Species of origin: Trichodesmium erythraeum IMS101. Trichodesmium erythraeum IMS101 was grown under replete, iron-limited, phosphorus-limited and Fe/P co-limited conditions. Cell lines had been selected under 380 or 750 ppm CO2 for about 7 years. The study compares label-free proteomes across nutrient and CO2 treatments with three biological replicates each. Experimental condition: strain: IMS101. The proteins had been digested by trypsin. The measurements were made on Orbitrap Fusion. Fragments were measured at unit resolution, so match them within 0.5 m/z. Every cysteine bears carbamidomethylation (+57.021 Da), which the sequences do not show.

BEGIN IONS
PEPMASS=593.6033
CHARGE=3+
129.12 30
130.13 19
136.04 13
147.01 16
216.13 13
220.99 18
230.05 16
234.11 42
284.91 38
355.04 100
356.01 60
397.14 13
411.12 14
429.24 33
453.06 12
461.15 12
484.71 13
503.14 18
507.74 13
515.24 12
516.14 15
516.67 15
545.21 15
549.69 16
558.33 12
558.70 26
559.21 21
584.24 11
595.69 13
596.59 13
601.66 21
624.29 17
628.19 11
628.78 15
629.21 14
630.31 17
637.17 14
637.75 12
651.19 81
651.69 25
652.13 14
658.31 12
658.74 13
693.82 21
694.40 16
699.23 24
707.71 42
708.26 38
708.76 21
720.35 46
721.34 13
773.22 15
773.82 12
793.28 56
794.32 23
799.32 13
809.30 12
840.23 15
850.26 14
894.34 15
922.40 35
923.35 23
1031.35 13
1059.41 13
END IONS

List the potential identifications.
VCDRFDEHGANLMSK
Reliability: 99%

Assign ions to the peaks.
129.12 y1-H2O, 147.01 y1, 216.13 y2-H2O, 234.11 y2, 429.24 y8^2+, 516.14 b13^3+, 558.70 b9^2+, 651.19 b11^2+, 707.71 b12^2+, 720.35 y7, 721.34 y7 M+1, 773.22 b13^2+, 793.28 b6, 794.32 b6 M+1, 922.40 b7, 923.35 b7 M+1, 1059.41 b8

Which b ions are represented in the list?
b6, b7, b8, b9, b11, b12 and b13.